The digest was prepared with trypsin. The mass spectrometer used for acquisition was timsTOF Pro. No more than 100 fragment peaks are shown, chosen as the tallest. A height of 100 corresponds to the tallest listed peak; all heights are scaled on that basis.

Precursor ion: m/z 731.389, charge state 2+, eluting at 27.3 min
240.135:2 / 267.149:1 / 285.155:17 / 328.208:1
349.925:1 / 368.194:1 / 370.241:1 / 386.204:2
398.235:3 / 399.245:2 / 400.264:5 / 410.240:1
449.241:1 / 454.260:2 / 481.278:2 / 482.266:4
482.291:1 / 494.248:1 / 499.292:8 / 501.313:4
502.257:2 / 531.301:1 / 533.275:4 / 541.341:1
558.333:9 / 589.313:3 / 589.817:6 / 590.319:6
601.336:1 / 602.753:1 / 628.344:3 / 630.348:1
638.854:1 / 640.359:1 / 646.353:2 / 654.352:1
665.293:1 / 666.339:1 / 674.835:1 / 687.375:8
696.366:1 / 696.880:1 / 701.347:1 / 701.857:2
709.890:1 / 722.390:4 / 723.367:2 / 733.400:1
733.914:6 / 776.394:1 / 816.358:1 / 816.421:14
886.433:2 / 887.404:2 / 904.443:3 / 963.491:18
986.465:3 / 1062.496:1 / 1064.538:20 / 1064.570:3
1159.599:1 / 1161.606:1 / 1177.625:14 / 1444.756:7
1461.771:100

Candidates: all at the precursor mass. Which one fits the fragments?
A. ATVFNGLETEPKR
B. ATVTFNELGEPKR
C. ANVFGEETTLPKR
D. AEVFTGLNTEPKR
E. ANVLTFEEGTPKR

E
In terms of matched b and y ions, the counts are 4 for A, 2 for B, 6 for C, 3 for D and 16 for E.

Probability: 99%
Annotation: 267.149 is b3-H2O; 285.155 is b3; 398.235 is b4; 400.264 is y3; 481.278 is b5-H2O; 482.266 is b5-NH3; 499.292 is b5; 501.313 is y4; 558.333 is y5; 589.313 is y10^2; 628.344 is b6-H2O; 638.854 is y11^2; 646.353 is b6; 687.375 is y6; 722.390 is parent-H2O^2; 816.421 is y7; 886.433 is b8-H2O; 887.404 is b8-NH3; 904.443 is b8; 963.491 is y8; 1062.496 is b10; 1064.538 is y9; 1159.599 is y10-H2O; 1177.625 is y10; 1461.771 is parent